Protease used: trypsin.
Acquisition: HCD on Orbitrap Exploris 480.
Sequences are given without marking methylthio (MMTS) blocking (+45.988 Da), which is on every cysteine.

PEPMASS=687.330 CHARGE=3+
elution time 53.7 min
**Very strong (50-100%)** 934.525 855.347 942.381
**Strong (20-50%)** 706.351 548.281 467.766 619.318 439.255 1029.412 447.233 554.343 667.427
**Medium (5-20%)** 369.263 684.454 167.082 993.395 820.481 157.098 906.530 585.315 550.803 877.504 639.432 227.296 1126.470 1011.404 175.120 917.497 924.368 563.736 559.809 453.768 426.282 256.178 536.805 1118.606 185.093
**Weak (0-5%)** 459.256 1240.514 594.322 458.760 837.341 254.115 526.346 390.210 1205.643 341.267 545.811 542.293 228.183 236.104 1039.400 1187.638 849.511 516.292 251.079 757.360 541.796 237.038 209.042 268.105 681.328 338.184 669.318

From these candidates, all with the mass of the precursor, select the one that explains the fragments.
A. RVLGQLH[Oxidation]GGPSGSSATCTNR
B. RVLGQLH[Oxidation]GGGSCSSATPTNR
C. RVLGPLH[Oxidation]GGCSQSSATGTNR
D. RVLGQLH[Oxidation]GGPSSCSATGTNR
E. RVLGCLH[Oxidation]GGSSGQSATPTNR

Answer: D
The matched b and y ions number 20 for A, 15 for B, 9 for C, 26 for D and 5 for E.

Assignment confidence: 90%
Peak annotations:
- int(PS-CO), 157.098
- int(PS-H2O), 167.082
- y(1), 175.120
- int(PS), 185.093
- int(SC-CO), 209.042
- a(2), 228.183
- int(SC), 237.038
- b(2), 256.178
- int(H[Oxidation]GG), 268.105
- a(3), 341.267
- b(3), 369.263
- y(3), 390.210
- b(4), 426.282
- b(8)^2+, 439.255
- y(4), 447.233
- b(9)-H2O^2+, 458.760
- b(9)-NH3^2+, 459.256
- b(9)^2+, 467.766
- b(10)^2+, 516.292
- a(5), 526.346
- y(5), 548.281
- b(11)-H2O^2+, 550.803
- b(5), 554.343
- b(11)^2+, 559.809
- y(11)^2+, 563.736
- b(12)-H2O^2+, 594.322
- y(6), 619.318
- a(6), 639.432
- b(6), 667.427
- precursor-H2O^3+, 681.328
- y(7), 706.351
- b(7), 820.481
- y(8)-H2O, 837.341
- a(8), 849.511
- y(8), 855.347
- b(8), 877.504
- a(9), 906.530
- b(9)-NH3, 917.497
- y(9)-H2O, 924.368
- b(9), 934.525
- y(9), 942.381
- y(10)-H2O, 1011.404
- y(10), 1029.412
- b(11), 1118.606
- y(11), 1126.470
- b(12)-H2O, 1187.638
- b(12), 1205.643
- y(13), 1240.514